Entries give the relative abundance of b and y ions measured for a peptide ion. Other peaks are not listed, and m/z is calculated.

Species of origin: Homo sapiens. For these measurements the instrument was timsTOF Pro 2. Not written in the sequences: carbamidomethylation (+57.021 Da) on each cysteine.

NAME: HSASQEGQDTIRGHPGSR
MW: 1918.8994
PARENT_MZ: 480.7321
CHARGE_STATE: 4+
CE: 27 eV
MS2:
208.616=27 "y4^2"
319.172=24 "y3"
383.167=73 "b4"
416.225=43 "y4"
490.773=46 "y9^2"
511.226=27 "b5"
548.286=100 "y10^2"
553.284=34 "y5"
612.316=31 "y11^2"
640.269=42 "b6"
640.826=63 "y12^2"
697.290=23 "b7"
705.348=27 "y13^2"
769.377=32 "y14^2"
825.349=20 "b8"
848.411=4 "y16^2"
940.375=23 "b9"
1041.423=4 "b10"
1310.608=4 "b12"
$$$$

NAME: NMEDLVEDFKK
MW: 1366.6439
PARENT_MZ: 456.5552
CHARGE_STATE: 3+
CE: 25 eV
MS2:
422.276=17 "y3"
439.753=54 "y7^2"
497.266=100 "y8^2"
537.303=68 "y4"
666.346=15 "y5"
765.414=64 "y6"
993.525=39 "y8"
$$$$

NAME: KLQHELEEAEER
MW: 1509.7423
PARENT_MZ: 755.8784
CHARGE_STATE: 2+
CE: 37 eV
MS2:
304.162=20 "y2"
370.245=100 "b3"
433.204=54 "y3"
504.241=75 "y4"
507.304=66 "b4"
633.284=43 "y5"
636.346=64 "b5"
749.430=76 "b6"
762.326=38 "y6"
875.411=49 "y7"
878.473=34 "b7"
1004.453=41 "y8"
1007.516=7 "b8"
1141.512=39 "y9"
1207.595=32 "b10"
1269.571=70 "y10"
$$$$

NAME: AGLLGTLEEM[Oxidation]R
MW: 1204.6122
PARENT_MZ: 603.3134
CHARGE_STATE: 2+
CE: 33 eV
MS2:
242.150=6 "b3"
322.154=8 "y2"
355.234=10 "b4"
412.255=8 "b5"
451.197=9 "y3"
513.303=10 "b6"
580.240=23 "y4"
626.387=8 "b7"
693.324=51 "y5"
755.430=4 "b8"
794.371=22 "y6"
851.393=100 "y7"
884.472=4 "b9"
964.477=11 "y8"
1077.561=7 "y9"
1134.582=9 "y10"
$$$$

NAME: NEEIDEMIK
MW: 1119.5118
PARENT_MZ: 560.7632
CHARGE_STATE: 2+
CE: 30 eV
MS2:
260.197=43 "y2"
373.135=45 "b3"
391.237=31 "y3"
486.219=47 "b4"
520.280=45 "y4"
601.246=12 "b5"
635.307=100 "y5"
730.289=27 "b6"
748.391=91 "y6"
877.434=79 "y7"
1006.476=25 "y8"
$$$$

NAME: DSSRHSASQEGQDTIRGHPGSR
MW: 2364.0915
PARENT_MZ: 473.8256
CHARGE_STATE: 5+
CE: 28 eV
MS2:
319.172=45 "y3"
416.225=88 "y4"
490.773=69 "y9^2"
543.234=98 "b10^2"
548.286=55 "y10^2"
583.258=60 "b5"
610.306=49 "y6"
612.316=42 "y11^2"
640.826=82 "y12^2"
670.290=38 "b6"
705.348=51 "y13^2"
741.327=77 "b7"
769.377=100 "y14^2"
828.359=8 "b8"
956.418=43 "b9"
$$$$

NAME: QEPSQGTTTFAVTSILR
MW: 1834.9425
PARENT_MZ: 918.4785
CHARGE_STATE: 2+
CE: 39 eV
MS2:
258.108=57 "b2"
288.203=42 "y2"
488.319=71 "y4"
570.252=72 "b5"
589.367=52 "y5"
627.273=21 "b6"
688.435=60 "y6"
728.321=37 "b7"
759.472=26 "y7"
906.541=100 "y8"
930.416=43 "b9"
1007.588=10 "y9"
1077.485=45 "b10"
1108.636=75 "y10"
1148.522=52 "b11"
1209.684=62 "y11"
1266.705=30 "y12"
1394.764=9 "y13"
1481.796=12 "y14"
1578.849=10 "y15"
1661.838=48 "b16"
$$$$

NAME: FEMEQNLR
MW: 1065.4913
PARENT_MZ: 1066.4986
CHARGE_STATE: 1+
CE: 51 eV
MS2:
408.159=94 "b3"
530.305=50 "y4"
665.260=52 "b5"
779.303=100 "b6"
790.388=61 "y6"
892.387=91 "b7"
$$$$

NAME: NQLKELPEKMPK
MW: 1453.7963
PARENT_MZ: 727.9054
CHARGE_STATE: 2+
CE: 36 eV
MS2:
243.109=64 "b2"
244.166=58 "y2"
356.193=45 "b3"
375.206=39 "y3"
484.288=87 "b4"
503.301=96 "y4"
613.330=66 "b5"
632.344=52 "y5"
726.414=53 "b6"
729.396=68 "y6"
842.480=49 "y7"
952.510=54 "b8"
971.523=77 "y8"
1080.605=38 "b9"
1099.618=100 "y9"
1211.645=46 "b10"
1212.702=49 "y10"
$$$$

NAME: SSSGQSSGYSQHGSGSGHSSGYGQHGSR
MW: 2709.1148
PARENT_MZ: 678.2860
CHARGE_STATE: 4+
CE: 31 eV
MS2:
262.103=53 "b3"
319.125=52 "b4"
402.691=58 "y7^2"
447.183=47 "b5"
456.231=38 "y4"
474.718=44 "y9^2"
518.234=56 "y10^2"
534.215=47 "b6"
584.290=49 "y5"
586.763=80 "y11^2"
615.274=51 "y12^2"
621.247=32 "b7"
641.311=44 "y6"
658.790=38 "y13^2"
669.271=33 "b14^2"
678.269=100 "b8"
687.301=31 "y14^2"
730.817=64 "y15^2"
759.327=90 "y16^2"
804.375=64 "y7"
827.857=64 "y17^2"
841.332=31 "b9"
861.396=69 "y8"
891.886=85 "y18^2"
928.364=52 "b10"
935.402=52 "y19^2"
948.428=45 "y9"
1016.934=37 "y20^2"
1035.460=91 "y10"
1045.445=49 "y21^2"
1088.961=55 "y22^2"
1132.477=57 "y23^2"
1172.519=45 "y11"
1517.648=30 "y16"
$$$$

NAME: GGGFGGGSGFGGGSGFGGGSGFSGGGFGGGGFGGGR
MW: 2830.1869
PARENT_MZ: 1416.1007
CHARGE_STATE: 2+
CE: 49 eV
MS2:
490.204=35 "b7"
664.316=32 "y8"
838.348=49 "b11"
982.449=48 "y12"
1039.470=29 "y13"
1126.502=52 "y14"
1273.571=62 "y15"
1330.592=41 "y16"
1414.577=11 "b19"
1417.624=100 "y17"
1501.609=11 "b20"
$$$$

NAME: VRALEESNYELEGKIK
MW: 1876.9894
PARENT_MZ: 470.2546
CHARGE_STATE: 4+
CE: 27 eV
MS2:
327.214=76 "b3"
440.298=88 "b4"
445.313=49 "y4"
547.298=8 "y9^2"
569.341=74 "b5"
574.356=100 "y5"
590.814=44 "y10^2"
687.440=33 "y6"
698.383=95 "b6"
785.415=29 "b7"
816.483=67 "y7"
899.458=45 "b8"
979.546=38 "y8"
1191.564=42 "b10"
$$$$